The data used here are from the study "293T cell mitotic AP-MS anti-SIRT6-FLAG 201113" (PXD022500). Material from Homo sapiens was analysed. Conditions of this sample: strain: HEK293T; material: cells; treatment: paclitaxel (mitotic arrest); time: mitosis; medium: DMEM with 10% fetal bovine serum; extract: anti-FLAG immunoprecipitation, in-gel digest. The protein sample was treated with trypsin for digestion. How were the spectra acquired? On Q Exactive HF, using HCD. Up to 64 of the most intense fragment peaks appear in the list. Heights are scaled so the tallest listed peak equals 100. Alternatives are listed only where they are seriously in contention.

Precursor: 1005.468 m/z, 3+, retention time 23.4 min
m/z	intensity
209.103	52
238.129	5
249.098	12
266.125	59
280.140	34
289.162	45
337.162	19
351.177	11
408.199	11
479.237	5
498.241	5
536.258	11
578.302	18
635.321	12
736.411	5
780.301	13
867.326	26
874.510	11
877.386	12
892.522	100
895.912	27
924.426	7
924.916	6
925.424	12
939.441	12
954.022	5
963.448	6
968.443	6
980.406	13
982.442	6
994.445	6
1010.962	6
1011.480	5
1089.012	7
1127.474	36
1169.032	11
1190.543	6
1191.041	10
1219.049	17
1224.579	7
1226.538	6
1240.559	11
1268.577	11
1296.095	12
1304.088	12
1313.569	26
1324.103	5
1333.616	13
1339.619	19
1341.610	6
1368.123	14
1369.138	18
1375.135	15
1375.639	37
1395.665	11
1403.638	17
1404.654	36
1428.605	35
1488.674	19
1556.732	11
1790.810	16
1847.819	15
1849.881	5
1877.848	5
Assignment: (+57.02)-AHAAQVTC(+57.02)VAASPHKDSVFLSC(+57.02)SEDNR
Probability: 0.40
Could also be: AH(+57.02)AAQVTC(+57.02)VAASPHKDSVFLSC(+57.02)SEDNR, probability 0.30; other, probability 0.30
Too few site-determining ions to place the modification firmly.
Neutral mass: 3013.382 Da
Fragment matches, taking the likeliest candidate: {"209.103": "int HA", "238.129": "a2", "266.125": "b2", "280.140": "int HAA", "289.162": "y2", "337.162": "b3", "408.199": "b4", "498.241": "b9++", "536.258": "b5", "635.321": "b6", "780.301": "y6", "867.326": "y7", "895.912": "y15++", "980.406": "y8", "1127.474": "y9", "1190.543": "y21++", "1191.041": "y21++ 13C", "1224.579": "b12", "1226.538": "y10", "1304.088": "y23++", "1313.569": "y11", "1339.619": "y24++", "1375.135": "y25++", "1375.639": "y25++ 13C", "1428.605": "y12", "1790.810": "y15", "1877.848": "y16"}